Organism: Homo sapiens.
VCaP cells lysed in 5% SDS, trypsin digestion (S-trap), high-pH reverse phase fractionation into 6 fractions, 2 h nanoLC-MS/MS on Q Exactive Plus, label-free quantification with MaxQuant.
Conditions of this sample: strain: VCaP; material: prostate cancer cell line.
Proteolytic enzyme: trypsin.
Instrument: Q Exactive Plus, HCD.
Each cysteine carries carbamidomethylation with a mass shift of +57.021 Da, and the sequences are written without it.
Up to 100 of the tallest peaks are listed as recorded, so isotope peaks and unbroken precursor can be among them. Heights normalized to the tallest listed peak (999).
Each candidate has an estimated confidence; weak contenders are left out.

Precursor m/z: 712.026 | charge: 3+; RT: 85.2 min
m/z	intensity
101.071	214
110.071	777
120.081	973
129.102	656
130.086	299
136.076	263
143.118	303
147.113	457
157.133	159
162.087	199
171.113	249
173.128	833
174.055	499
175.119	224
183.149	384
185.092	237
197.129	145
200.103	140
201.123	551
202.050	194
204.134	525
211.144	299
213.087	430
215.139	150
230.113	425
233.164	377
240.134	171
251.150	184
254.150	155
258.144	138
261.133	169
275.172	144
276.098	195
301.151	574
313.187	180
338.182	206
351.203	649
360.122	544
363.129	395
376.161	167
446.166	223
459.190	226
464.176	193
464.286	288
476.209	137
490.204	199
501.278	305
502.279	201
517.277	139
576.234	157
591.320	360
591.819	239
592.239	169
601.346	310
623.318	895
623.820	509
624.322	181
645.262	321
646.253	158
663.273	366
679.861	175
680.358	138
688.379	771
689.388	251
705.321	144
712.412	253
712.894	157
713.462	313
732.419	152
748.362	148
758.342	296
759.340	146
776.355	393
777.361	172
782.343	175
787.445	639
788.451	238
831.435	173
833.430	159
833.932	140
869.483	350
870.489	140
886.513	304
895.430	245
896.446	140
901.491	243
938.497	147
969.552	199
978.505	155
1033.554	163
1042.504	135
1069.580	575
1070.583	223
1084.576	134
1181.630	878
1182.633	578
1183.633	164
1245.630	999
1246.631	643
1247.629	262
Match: ISGW(diox)TQALPDM(ox)VVSHLFGK (confidence 90%)
Modified residues: dioxidation on W4 and oxidation on M11 | Molecular formula: C96H148N24O29S | Monoisotopic mass: 2133.0565 Da | Share of listed intensity explained: 71% | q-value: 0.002 | From protein: Protein NDRG1 (NDRG1, Q92597) | Residues: 180-198 | Stretches of unproven order: I1-S2, T5-Q6, P9-D10
Interpreted peaks:
101.071,immonium Q
110.071,immonium H
120.081,immonium F
129.102,y(1)-H2O
130.086,y(1)-NH3
147.113,y(1)
173.128,a(2)
183.149,internal LP-CO
185.092,internal PD-CO
200.103,internal QA
201.123,b(2)
204.134,y(2)
211.144,internal LP
213.087,internal PD
230.113,internal TQ
240.134,b(3)-H2O
251.150,internal HL
258.144,b(3)
276.098,internal GW(diox)
301.151,internal TQA
313.187,internal QAL
338.182,internal SHL
351.203,y(3)
360.122,internal PDM(ox)
363.129,internal SGW(diox)
459.190,internal PDM(ox)V
464.176,internal SGW(diox)T
464.286,y(4)
476.209,b(4)
517.277,y(9)^2
591.320,y(11)-CH4SO^2
591.819,y(11)-CH4SO^2 13C
601.346,y(5)
623.318,y(11)^2
623.820,y(11)^2 13C
624.322,y(11)^2 13C2
679.861,y(12)^2
680.358,y(12)^2 13C
688.379,y(6)
689.388,y(6) 13C
705.321,b(6)
748.362,a(7)
758.342,b(7)-H2O
759.340,b(7)-H2O 13C
776.355,b(7)
777.361,b(7) 13C
787.445,y(7)
788.451,y(7) 13C
869.483,y(8)-NH3
870.489,y(8)-NH3 13C
886.513,y(8)
969.552,y(9)-CH4SO
1033.554,y(9)
1084.576,y(10)-CH4SO
1181.630,y(11)-CH4SO
1182.633,y(11)-CH4SO 13C
1183.633,y(11)-CH4SO 13C2
1245.630,y(11)
1246.631,y(11) 13C
1247.629,y(11) 13C2